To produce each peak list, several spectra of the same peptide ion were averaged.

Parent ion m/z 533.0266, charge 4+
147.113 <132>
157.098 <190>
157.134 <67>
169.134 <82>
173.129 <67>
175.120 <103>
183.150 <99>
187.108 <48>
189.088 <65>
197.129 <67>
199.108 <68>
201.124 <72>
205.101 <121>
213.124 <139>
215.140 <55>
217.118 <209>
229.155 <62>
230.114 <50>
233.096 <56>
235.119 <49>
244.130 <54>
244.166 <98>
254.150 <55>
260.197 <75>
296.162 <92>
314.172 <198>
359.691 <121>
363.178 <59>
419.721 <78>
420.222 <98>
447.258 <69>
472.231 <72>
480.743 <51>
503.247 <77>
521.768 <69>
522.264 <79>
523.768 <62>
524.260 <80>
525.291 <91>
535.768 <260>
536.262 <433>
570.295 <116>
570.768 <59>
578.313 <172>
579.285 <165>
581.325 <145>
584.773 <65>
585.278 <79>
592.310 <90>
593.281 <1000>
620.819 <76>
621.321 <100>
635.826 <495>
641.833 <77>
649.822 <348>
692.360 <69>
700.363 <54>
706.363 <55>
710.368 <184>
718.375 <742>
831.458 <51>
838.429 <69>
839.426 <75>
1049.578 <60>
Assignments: 147.11: y1 +K; 447.26: y5; 621.32: y7 +SS; 718.38: y8 +P; 359.69: y8++; 831.46: y9 +I; 472.23: b9++; 536.26: b10++ +Q; 593.28: b11++ +N; 649.82: b12++ +I; 706.36: b13++ +I; 201.12: y2-NH3; 700.36: y8-H2O; 692.36: y15-H2O++; 584.77: b11-NH3++; 710.37: precursor+++; 189.09: internal ST; 230.11: internal TGA; 585.28: b11-NH3++ isotope
Putative IDs:
#1 DWRGGRGASQNIIPSSTGAAK (prob. 90%)
Chemical formula: C89H145N31O30; Theoretical neutral mass: 2128.0774 Da; Cleavages seen: 8 of 20; Organism: Escherichia coli; Order taken from the database: D1-S9, T17-A20

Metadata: The sample originates from Escherichia coli. The fragmentation method was HCD.